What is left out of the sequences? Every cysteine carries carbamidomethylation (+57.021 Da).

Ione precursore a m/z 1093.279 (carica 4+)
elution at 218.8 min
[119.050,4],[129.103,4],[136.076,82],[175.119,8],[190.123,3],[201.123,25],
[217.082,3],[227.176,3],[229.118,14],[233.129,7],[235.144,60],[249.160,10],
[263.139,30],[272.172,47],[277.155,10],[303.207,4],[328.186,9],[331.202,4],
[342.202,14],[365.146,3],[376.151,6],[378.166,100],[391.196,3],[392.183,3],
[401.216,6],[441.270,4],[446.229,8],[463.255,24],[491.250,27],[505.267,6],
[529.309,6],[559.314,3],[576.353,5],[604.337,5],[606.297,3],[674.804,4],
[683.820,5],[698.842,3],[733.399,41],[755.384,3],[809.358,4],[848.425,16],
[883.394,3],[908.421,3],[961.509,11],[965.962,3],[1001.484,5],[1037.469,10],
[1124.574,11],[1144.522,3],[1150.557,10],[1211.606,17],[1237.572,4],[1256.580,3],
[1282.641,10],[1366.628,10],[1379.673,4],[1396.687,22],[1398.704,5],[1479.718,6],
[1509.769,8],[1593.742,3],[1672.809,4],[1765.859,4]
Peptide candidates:
#1 YVDILPYDYNRVELSEINGDAGSNYINASYIDGFKEPR (confident, 99%)
Calculated monoisotopic mass: 4369.0815 Da; Taxon: Homo sapiens; Precursor neutral mass: 4369.087 Da
Ions assigned: 136.076 (imm. Y), 175.119 (y1), 201.123 (LS internal), 217.082 (SE internal), 227.176 (IL internal), 229.118 (DI internal), 235.144 (a2), 249.160 (YI-CO internal), 263.139 (b2), 272.172 (y2), 277.155 (YI internal), 328.186 (VDI internal), 342.202 (DIL internal), 365.146 (SNY internal), 376.151 (PYD internal), 378.166 (b3), 391.196 (NYI internal), 392.183 (YID internal), 401.216 (y3), 441.270 (VDIL internal), 463.255 (a4), 491.250 (b4), 529.309 (y4), 604.337 (b5), 698.842 (y12²⁺), 733.399 (y6), 755.384 (y13²⁺), 809.358 (PYDYNR internal), 848.425 (y7), 961.509 (y8), 965.962 (y17²⁺), 1001.484 (y18²⁺), 1124.574 (y9), 1144.522 (y21²⁺), 1211.606 (y10), 1256.580 (b10), 1282.641 (y11), 1396.687 (y12), 1479.718 (y27²⁺), 1509.769 (y13)

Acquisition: The sample was taken from Homo sapiens. Sample details: material: peripheral blood mononuclear cells; treatment: untreated control; extract: cytoplasmic proteins; method: LC-MS/MS, Q Exactive. Protein digestion was performed with trypsin. MS2 fragmentation method: HCD.